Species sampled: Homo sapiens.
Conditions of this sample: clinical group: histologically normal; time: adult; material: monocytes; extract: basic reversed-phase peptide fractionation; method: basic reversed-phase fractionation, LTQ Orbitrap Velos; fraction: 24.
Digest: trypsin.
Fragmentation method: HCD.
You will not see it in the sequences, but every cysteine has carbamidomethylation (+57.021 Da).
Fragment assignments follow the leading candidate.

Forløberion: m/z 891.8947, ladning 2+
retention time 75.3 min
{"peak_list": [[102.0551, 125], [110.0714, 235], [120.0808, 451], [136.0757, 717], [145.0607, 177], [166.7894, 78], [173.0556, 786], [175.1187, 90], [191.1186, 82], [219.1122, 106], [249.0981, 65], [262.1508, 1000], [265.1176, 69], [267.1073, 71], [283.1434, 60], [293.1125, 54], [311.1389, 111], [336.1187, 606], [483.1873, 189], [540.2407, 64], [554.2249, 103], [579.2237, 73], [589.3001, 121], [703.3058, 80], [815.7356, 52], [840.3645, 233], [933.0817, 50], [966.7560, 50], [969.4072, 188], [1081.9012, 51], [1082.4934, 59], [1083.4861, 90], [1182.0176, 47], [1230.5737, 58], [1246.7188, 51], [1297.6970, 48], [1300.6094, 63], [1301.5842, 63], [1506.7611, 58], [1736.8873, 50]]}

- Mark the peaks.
  102.06: immonium E | 110.07: immonium H | 120.08: immonium F | 136.08: immonium Y | 145.06: a1 | 173.06: b1 | 175.12: y1 | 191.12: internal FA-CO | 219.11: internal FA | 249.10: internal EH-H2O | 262.15: y2 | 267.11: internal EH | 283.14: internal YF-CO | 311.14: internal YF | 336.12: b2 | 483.19: b3 | 540.24: y4 | 554.22: b4 | 579.22: internal HYYD | 703.31: y5 | 840.36: y6 | 969.41: y7 | 1082.49: y8

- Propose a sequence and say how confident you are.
  (carb)-EYFAFIEHYYDSR
Estimated probability: 0.99

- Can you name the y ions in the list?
  y1, y2, y4, y5, y6, y7 and y8.

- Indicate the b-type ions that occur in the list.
  b1, b2, b3 and b4.